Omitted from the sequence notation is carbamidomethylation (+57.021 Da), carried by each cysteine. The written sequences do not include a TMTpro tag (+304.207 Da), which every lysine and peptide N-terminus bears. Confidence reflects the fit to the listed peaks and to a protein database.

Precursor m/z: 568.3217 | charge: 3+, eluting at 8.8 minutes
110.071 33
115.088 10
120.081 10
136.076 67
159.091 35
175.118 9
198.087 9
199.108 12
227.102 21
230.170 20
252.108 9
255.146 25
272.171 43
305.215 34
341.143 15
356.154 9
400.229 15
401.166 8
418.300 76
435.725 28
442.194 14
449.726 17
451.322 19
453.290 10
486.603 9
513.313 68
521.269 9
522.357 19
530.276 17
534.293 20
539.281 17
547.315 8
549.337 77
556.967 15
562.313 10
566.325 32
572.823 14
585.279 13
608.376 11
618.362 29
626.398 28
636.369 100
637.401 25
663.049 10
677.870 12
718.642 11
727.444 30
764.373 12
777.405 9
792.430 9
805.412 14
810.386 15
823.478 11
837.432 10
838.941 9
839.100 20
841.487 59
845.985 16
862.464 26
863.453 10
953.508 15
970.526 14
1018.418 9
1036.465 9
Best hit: LMSPENTLLQPR
Assignment confidence: 99%
Could also be: nothing close
Error: +1.4 ppm
Backbone bonds with an ion: 11 of 11
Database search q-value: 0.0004
Protein match: DEP domain-containing mTOR-interacting protein (DEPTOR, Q8TB45)
Protein positions: 143-154
Species: Homo sapiens
Observed mass: 1701.943 Da
Order taken from the database: none
Matched peaks:
* 636.369 = b3
* 549.337 = b2
* 418.300 = b1
* 513.313 = y4
* 841.487 = y7
* 272.171 = y2
* 305.215 = tag ion
* 727.444 = y6
* 618.362 = b3-H2O
* 626.398 = y5
* 862.464 = b5
* 255.146 = y2-NH3
* 227.102 = int(PE)
* 534.293 = y9 2+
* 341.143 = int(PEN)
* 400.229 = y3
* 953.508 = y8-NH3
* 970.526 = y8
* 442.194 = int(PENT)
* 199.108 = int(PE-CO)
* 608.376 = a3
* 823.478 = y7-H2O
* 562.313 = precursor-H2O 3+
* 175.118 = y1

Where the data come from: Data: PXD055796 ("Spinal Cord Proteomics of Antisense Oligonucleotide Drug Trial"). Origin (species): Homo sapiens. Post-mortem spinal cord tissue from C9orf72 ALS patients treated with the antisense oligonucleotide BIIB078, untreated C9orf72 ALS cases and controls was profiled by global proteomics to assess target engagement and proteome changes. Samples were TMT-multiplexed in two batches, each fractionated offline by high-pH reversed-phase chromatography. Recorded for this sample: run type: fraction series; material: spinal cord tissue; extract: high-pH reversed-phase peptide fraction; fraction: 05. Proteins were cut into peptides with trypsin. Spectra from Orbitrap Astral, fragmentation method HCD.